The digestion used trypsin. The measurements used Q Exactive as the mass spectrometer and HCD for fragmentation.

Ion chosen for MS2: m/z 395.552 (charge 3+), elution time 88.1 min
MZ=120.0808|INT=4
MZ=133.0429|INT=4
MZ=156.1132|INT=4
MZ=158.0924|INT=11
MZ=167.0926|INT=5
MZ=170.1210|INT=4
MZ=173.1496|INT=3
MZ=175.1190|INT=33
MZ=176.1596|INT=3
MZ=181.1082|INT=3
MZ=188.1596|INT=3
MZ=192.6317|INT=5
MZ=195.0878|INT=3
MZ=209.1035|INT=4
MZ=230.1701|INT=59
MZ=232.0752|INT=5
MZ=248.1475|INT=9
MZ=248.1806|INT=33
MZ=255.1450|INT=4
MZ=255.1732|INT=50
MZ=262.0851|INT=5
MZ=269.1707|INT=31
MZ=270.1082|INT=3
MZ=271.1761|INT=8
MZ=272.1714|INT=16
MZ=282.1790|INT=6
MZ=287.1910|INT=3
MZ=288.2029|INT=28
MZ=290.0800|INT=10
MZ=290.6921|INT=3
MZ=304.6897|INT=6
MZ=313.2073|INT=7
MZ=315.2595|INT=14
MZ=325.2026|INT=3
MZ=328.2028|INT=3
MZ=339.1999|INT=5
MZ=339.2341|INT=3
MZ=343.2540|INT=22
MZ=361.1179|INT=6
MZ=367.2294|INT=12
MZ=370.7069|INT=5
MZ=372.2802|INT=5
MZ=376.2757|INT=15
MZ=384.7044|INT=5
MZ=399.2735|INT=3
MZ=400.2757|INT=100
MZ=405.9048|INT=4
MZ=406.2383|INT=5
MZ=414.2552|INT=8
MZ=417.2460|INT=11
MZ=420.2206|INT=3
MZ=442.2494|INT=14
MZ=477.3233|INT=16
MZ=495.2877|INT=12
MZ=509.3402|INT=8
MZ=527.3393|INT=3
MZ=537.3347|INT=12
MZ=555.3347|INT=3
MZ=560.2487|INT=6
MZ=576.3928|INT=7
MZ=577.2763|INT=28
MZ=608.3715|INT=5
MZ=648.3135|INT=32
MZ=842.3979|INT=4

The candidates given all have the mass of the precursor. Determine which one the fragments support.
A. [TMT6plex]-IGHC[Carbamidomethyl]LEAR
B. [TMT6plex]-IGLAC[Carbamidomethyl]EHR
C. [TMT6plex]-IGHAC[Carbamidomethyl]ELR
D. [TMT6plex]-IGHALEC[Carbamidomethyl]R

[TMT6plex]-IGHAC[Carbamidomethyl]ELR, candidate C. Tally of matched b and y ions: 7 for A, 4 for B, 13 for C and 10 for D.

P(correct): 99%
Assignments: C(cam) immonium 133.0429, y1-NH3 158.0924, internal GH-CO 167.0926, y1 175.1190, internal HA-CO 181.1082, internal GH 195.0878, internal HA 209.1035, cleaved tag 230.1701, internal AC[Carbamidomethyl] 232.0752, internal C[Carbamidomethyl]E-CO 262.0851, b3++ 269.1707, y2-NH3 271.1761, y2 288.2029, internal C[Carbamidomethyl]E 290.0800, b4++ 304.6897, a1 315.2595, b1 343.2540, internal AC[Carbamidomethyl]E 361.1179, a2 372.2802, b5++ 384.7044, b2 400.2757, y3 417.2460, a3 509.3402, b3 537.3347, y4-NH3 560.2487, y4 577.2763, b4 608.3715, y5 648.3135, y7 842.3979